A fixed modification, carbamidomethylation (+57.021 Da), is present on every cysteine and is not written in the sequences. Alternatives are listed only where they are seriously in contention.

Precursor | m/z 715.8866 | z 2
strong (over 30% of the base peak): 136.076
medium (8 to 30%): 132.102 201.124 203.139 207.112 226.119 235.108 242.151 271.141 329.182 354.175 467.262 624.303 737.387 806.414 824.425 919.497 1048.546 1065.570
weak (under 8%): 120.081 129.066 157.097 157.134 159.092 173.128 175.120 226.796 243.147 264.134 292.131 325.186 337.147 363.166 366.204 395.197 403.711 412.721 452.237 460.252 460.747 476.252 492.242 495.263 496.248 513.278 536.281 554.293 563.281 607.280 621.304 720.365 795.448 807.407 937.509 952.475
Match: VGNPQQISLQYAL - 0.99
Modifications: none; Formula: C64H103N17O20; Matched intensity: 83%; Taxon: Olea europaea; Observed mass: 1429.759 Da
Ions assigned: y1 = 132.10, y2 = 203.14, y3 = 366.20, b2 = 157.10, b3 = 271.14, b5 = 496.25, b6 = 624.30, b7 = 737.39, b8 = 824.43, b9 = 937.51, b10 = 1065.57, y4-H2O = 476.25, b6-NH3 = 607.28, b7-NH3 = 720.37, b8-H2O = 806.41, b8-NH3 = 807.41, b9-H2O = 919.50, b10-NH3 = 1048.55, a3 = 243.15, internal-IS-CO = 173.13, internal-IS = 201.12, internal-YA-CO = 207.11, internal-PQ = 226.12, internal-YA = 235.11, internal-QI = 242.15, internal-QY-CO = 264.13, internal-QY = 292.13, internal-QIS = 329.18, internal-PQQ = 354.18, internal-QYA = 363.17, internal-PQQI = 467.26, internal-SLQY = 492.24, internal-PQQIS = 554.29, immonium Y = 136.08

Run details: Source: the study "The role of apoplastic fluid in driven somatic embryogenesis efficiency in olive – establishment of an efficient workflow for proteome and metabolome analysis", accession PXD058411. The sample comes from Olea europaea subsp. europaea. Sample details: strain: cultivar Galega vulgar, embryogenic line; material: conditioned culture medium (secretome). Peptides were produced with trypsin as the protease. Instrument of acquisition: Orbitrap Exploris 240.